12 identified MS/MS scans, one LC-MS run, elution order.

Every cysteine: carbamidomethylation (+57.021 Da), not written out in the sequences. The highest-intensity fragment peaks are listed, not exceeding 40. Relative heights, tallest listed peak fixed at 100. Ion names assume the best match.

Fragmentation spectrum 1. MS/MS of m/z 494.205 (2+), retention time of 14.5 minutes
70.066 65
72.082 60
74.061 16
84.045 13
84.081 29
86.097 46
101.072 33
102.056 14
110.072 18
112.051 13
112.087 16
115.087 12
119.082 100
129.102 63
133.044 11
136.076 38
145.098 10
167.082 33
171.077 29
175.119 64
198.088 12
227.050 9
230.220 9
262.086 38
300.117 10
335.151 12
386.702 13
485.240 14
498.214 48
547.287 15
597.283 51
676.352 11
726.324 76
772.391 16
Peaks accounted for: y1 +R 175.12 | y2 +C 335.15 | y3 +Y 498.21 | y4 +V 597.28 | y5 +E 726.32 | b2 +TC 262.09 | a1 74.06 | imm V 72.08 | imm E-H2O 84.05 | imm E 102.06 | imm R-NH3 112.09 | imm C(cam) 133.04 | imm Y 136.08
Candidates:
1) TCEVYCR (very high, 99%)
Mods: only the fixed ones; Formula: C39H62N12O14S2; Calculated mass: 986.3950 Da; Backbone bonds with an ion: 5 of 6; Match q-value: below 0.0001; Species: Paracoccus denitrificans

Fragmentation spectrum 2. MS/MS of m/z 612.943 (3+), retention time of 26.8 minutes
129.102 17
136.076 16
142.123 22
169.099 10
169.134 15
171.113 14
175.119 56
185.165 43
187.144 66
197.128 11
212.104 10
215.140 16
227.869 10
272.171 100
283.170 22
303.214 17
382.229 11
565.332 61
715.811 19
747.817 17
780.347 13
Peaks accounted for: y1 +R 175.12 | y2 +P 272.17 | y4 +HR 565.33 | y4^2+ 283.17 | y12^2+ 747.82 | b2 +IT 215.14 | y12-CH4SO^2+ 715.81 | b2-H2O 197.13 | a2 187.14 | imm Y 136.08
Candidates:
1) ITQGDM(+15.99)M(+15.99)QGYDHRPR (high, 90%)
Mods: oxidation on M6 and oxidation on M7; Formula: C74H117N25O26S2; Calculated mass: 1835.8043 Da; Backbone bonds with an ion: 5 of 14; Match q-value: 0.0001; Species: Paracoccus denitrificans

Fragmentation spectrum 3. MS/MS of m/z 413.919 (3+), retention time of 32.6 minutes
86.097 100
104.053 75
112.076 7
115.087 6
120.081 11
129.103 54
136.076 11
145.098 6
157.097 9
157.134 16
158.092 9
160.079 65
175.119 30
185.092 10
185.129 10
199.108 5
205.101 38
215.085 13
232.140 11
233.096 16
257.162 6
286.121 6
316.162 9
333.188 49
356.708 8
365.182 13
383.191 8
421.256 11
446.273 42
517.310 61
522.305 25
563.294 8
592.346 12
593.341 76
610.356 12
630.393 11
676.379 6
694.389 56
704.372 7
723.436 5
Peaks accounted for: y1 +R 175.12 | y2 +G 232.14 | y3 +T 333.19 | y4 +I 446.27 | y5 +A 517.31 | y6 +I 630.39 | b6 610.36 | b7 +I 723.44 | y1-NH3 158.09 | y3-NH3 316.16 | b6-H2O 592.35 | int. PS-CO 157.10 | int. IA-CO 157.13 | int. PS 185.09 | int. IA 185.13 | int. PT 199.11 | int. PSPT 383.19 | imm L/I 86.10
Candidates:
1) VKPSPTIAITGR (very high, 99%)
Mods: none; Formula: C55H98N16O16; Calculated mass: 1238.7347 Da; Backbone bonds with an ion: 6 of 11; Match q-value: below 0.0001; Species: Paracoccus denitrificans
Another precursor seems to contribute: MTATFVR, charge 2, m/z 413.22; its peaks: b2 233.10 | y3 421.26 | y4 522.31 | y5 593.34 | y6 694.39

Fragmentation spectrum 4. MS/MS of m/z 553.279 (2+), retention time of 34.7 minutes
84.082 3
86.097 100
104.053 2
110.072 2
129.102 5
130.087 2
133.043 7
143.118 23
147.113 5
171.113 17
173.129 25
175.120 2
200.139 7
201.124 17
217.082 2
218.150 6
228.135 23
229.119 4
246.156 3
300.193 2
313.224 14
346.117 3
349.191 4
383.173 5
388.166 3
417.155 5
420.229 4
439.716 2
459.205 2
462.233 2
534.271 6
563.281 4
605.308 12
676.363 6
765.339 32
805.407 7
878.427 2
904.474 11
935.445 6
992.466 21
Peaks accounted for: y1 +K 147.11 | y2 +A 218.15 | y3 +M 349.19 | y4 +A 420.23 | y5 +N 534.27 | y6 +A 605.31 | y7 +C 765.34 | y7^2+ 383.17 | y8 +I 878.43 | y8^2+ 439.72 | y9 +G 935.45 | y10 +G 992.47 | b2 +IG 171.11 | b3 +G 228.14 | y1-H2O 129.10 | y1-NH3 130.09 | y2-NH3 201.12 | a2 143.12 | a3 200.14 | int. CAN 346.12 | int. GGIC 388.17 | int. CANA 417.16 | int. ICAN 459.21 | imm K-NH3 84.08 | imm L/I 86.10 | imm M 104.05 | imm C(cam) 133.04
Candidates:
1) IGGICANAMAK (very high, 99%)
Mods: only the fixed ones; Formula: C45H80N14O14S2; Calculated mass: 1104.5420 Da; Backbone bonds with an ion: 10 of 10; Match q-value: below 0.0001; Species: Paracoccus denitrificans
Another precursor seems to contribute: TVVELTSEAR, charge 2, m/z 552.80; its peaks: y1 175.12 | y2 246.16 | b3 300.19 | y4 462.23 | y5 563.28 | y6 676.36 | y7 805.41 | y8 904.47

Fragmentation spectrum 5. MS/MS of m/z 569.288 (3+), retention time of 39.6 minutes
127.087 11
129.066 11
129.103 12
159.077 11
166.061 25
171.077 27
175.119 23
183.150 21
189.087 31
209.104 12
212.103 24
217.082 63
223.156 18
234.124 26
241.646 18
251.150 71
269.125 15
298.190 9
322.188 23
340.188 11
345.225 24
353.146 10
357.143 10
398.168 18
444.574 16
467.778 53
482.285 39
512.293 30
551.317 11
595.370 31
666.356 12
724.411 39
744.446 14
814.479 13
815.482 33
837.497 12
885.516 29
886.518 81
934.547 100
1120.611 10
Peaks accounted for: y1 +R 175.12 | y3 +AV 345.23 | y4 +H 482.29 | y4^2+ 241.65 | y5 +I 595.37 | y5^2+ 298.19 | y6 +E 724.41 | y7 +I 837.50 | y8 +P 934.55 | y8^2+ 467.78 | y10 +GE 1120.61 | y12^2+ +PN 666.36 | b2 +TD 217.08 | b4-H2O 357.14 | a2 189.09 | int. TG 159.08 | int. HA 209.10 | int. PN 212.10 | int. IH-CO 223.16 | int. IH 251.15 | int. GPN 269.13 | int. IHA 322.19 | int. EPI 340.19 | int. PNGE 398.17
Candidates:
1) TDTGPNGEPIEIHAVR (very high, 99%)
Mods: none; Formula: C72H116N22O26; Calculated mass: 1704.8431 Da; Backbone bonds with an ion: 10 of 15; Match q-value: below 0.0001; Species: Paracoccus denitrificans

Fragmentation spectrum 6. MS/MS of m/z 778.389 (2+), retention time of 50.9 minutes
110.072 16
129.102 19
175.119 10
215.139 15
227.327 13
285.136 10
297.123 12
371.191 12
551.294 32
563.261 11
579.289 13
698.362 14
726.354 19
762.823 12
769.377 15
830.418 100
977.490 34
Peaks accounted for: y5 563.26 | y8 +PGL 830.42 | y9 +F 977.49 | b3 +EIQ 371.19 | b5 +AH 579.29 | b6 +F 726.35 | y1-H2O 129.10 | a2 215.14 | a5 551.29 | a6 698.36 | precursor-H2O^2+ 769.38 | int. HF 285.14 | imm H 110.07
Candidates:
1) EIQAHFPGLGACQK (high, 90%)
Mods: only the fixed ones; Formula: C68H106N20O20S; Calculated mass: 1554.7613 Da; Backbone bonds with an ion: 4 of 13; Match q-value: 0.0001; Species: Paracoccus denitrificans

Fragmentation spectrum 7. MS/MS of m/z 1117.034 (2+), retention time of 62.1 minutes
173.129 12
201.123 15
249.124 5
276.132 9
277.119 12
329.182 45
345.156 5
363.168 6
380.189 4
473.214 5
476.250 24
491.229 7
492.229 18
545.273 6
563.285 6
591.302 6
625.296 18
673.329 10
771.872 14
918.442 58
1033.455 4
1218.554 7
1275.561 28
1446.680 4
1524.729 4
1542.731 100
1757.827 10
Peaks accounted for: y4 492.23 | y5 +V 591.30 | y8 +PTE 918.44 | y9 +D 1033.46 | y12 +GGA 1218.55 | y13 +G 1275.56 | y16 +PGL 1542.73 | y16^2+ 771.87 | y18 +SQ 1757.83 | b2 +SI 201.12 | b3 +Q 329.18 | b4 +F 476.25 | b5 +S 563.29 | y16-H2O 1524.73 | b5-H2O 545.27 | b6-H2O 673.33 | a2 173.13 | int. QF 276.13 | int. QFS-H2O 345.16 | int. QFS 363.17 | int. QFSQ 491.23
Candidates:
1) SIQFSQPGLGGGADPTEVSEEK (very high, 99%)
Mods: none; Formula: C95H149N25O37; Calculated mass: 2232.0546 Da; Backbone bonds with an ion: 11 of 21; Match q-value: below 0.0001; Species: Paracoccus denitrificans

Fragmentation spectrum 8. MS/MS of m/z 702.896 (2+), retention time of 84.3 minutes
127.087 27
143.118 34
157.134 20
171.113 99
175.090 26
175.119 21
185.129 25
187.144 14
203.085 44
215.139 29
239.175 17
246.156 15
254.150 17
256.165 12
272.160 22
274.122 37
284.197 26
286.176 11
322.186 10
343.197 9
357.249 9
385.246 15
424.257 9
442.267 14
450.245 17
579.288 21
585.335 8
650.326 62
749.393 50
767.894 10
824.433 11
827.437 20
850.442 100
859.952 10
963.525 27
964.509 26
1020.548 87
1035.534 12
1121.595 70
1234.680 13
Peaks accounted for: y1 +R 175.12 | y2 +F 322.19 | y3 +Q 450.25 | y4 +E 579.29 | y5 +A 650.33 | y6 +V 749.39 | y7 +T 850.44 | y8 +L 963.53 | y9 +G 1020.55 | y10 +T 1121.60 | y11 +L 1234.68 | b2 +VA 171.11 | b3 +L 284.20 | b4 +T 385.25 | b5 +G 442.27 | b5-H2O 424.26 | a2 143.12 | a4 357.25 | int. AL-CO 157.13 | int. AL 185.13 | int. LT-CO 187.14 | int. LT 215.14 | int. LTG-H2O 254.15 | int. LTG 272.16 | int. ALT 286.18 | int. ALTG 343.20
Candidates:
1) VALTGLTVAEQFR (very high, 99%)
Mods: none; Formula: C63H105N17O19; Calculated mass: 1403.7773 Da; Backbone bonds with an ion: 11 of 12; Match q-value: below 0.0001; Species: Paracoccus denitrificans

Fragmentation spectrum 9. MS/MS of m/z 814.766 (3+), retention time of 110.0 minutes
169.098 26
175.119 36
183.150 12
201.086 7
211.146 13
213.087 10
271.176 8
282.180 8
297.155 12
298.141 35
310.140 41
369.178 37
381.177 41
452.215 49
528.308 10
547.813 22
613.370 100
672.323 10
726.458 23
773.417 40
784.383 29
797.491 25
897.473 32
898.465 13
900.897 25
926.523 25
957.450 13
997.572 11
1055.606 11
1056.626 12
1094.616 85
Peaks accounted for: y1 +R 175.12 | y5 613.37 | y6 +I 726.46 | y7 +A 797.49 | y8 +E 926.52 | y9 +A 997.57 | y10 +P 1094.62 | y10^2+ 547.81 | y15^2+ 773.42 | b9 784.38 | b10 +L 897.47 | int. AP 169.10 | int. LP-CO 183.15 | int. EA 201.09 | int. LP 211.15 | int. PD 213.09 | int. AIP 282.18 | int. PAE 298.14 | int. PPD 310.14 | int. APAE 369.18 | int. PPDA 381.18 | int. PPDAA 452.22
Candidates:
1) AAGVEADLGLPPDAAPAEAIPLIDR (high, 90%)
Mods: none; Formula: C108H176N28O36; Calculated mass: 2441.2802 Da; Backbone bonds with an ion: 9 of 24; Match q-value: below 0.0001; Species: Paracoccus denitrificans

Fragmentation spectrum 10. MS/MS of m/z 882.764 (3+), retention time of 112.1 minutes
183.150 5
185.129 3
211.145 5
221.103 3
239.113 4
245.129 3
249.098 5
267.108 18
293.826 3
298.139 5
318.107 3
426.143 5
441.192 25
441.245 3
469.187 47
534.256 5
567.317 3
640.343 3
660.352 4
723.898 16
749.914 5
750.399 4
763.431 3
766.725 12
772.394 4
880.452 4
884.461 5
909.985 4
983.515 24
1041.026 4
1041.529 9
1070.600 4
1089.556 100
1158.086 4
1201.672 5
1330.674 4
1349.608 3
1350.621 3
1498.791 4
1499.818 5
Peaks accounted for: y6 660.35 | y10^2+ 567.32 | y13^2+ +LAE 723.90 | y17^2+ 909.99 | y18^2+ +F 983.52 | y19^2+ +D 1041.03 | y20^2+ +P 1089.56 | y21^2+ +H 1158.09 | y21^3+ 772.39 | b4 469.19 | a4 441.19 | int. LA 185.13 | int. EH-CO 239.11 | int. EH-H2O 249.10 | int. EH 267.11 | y19^2+ iso1 1041.53
Candidates:
1) AMEHPDFGISDLAEAFVRPSVAMR (high, 90%)
Mods: none; Formula: C116H180N32O35S2; Calculated mass: 2645.2730 Da; Backbone bonds with an ion: 8 of 23; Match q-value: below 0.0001; Species: Paracoccus denitrificans

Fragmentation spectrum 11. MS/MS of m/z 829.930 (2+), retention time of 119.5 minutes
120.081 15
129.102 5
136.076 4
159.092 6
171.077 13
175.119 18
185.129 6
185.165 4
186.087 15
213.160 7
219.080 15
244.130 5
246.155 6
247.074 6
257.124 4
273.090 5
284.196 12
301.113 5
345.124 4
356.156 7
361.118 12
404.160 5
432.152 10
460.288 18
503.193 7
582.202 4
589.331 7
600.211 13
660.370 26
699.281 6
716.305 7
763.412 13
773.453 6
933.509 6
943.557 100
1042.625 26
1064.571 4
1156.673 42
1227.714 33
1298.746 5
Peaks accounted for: y1 +R 175.12 | y2 +A 246.16 | y4 +TL 460.29 | y5 +E 589.33 | y6 +A 660.37 | y7 +L 773.45 | y9 +LG 943.56 | y10 +V 1042.63 | y11 +N 1156.67 | y12 +A 1227.71 | y13 +A 1298.75 | b2 +DM 247.07 | b4 +GG 361.12 | b5 +A 432.15 | b6 +A 503.19 | b8 +NV 716.31 | y16-H2O^2+ 763.41 | b7-NH3 600.21 | b8-NH3 699.28 | a2 219.08 | a5 404.16 | int. LA 185.13 | int. VL-CO 185.17 | int. AN 186.09 | int. VL 213.16 | int. AAN 257.12 | int. LGL 284.20
Candidates:
1) DMGGAANVLGLAETLAR (very high, 99%)
Mods: none; Formula: C69H119N21O24S; Calculated mass: 1657.8458 Da; Backbone bonds with an ion: 12 of 16; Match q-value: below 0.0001; Species: Paracoccus denitrificans

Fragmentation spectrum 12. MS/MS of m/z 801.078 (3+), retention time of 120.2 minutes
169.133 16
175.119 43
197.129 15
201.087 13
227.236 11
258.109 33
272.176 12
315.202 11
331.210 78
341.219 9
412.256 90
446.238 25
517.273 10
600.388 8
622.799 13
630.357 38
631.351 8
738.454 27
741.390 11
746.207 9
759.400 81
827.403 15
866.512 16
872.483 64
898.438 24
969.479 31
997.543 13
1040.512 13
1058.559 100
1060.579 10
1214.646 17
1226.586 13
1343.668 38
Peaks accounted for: y1 +R 175.12 | y3 +GV 331.21 | y4 +D 446.24 | y5 +A 517.27 | y6 +L 630.36 | y7 +E 759.40 | y8 +L 872.48 | y9 +W 1058.56 | y11 +GV 1214.65 | b13^2+ 622.80 | b14 +V 1343.67 | y7-H2O 741.39 | b8-H2O 827.40 | b9-H2O 898.44 | b10-H2O 969.48 | b11-H2O 1040.51 | b13-H2O 1226.59 | int. PV-CO 169.13 | int. PV 197.13 | int. AE 201.09
Candidates:
1) EPGPVHEVAAAEGVWLELADGVR (high, 90%)
Mods: none; Formula: C107H165N29O34; Calculated mass: 2400.2074 Da; Backbone bonds with an ion: 10 of 22; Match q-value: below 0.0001; Species: Paracoccus denitrificans
Another precursor seems to contribute: EGADTIAGFFAEPVMGAGGVIPPAK, charge 3, m/z 801.41; its peaks: b3 258.11 | y3 315.20 | y4 412.26 | y8 738.45 | y10 866.51

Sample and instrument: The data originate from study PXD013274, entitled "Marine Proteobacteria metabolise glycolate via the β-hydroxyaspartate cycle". Sample species: Paracoccus denitrificans PD1222. The sample: strain: PD1222; material: cells; time: mid-exponential phase; extract: SDS lysate, tryptic peptides (SP3). Protein cleavage by trypsin. Instrument = Q Exactive.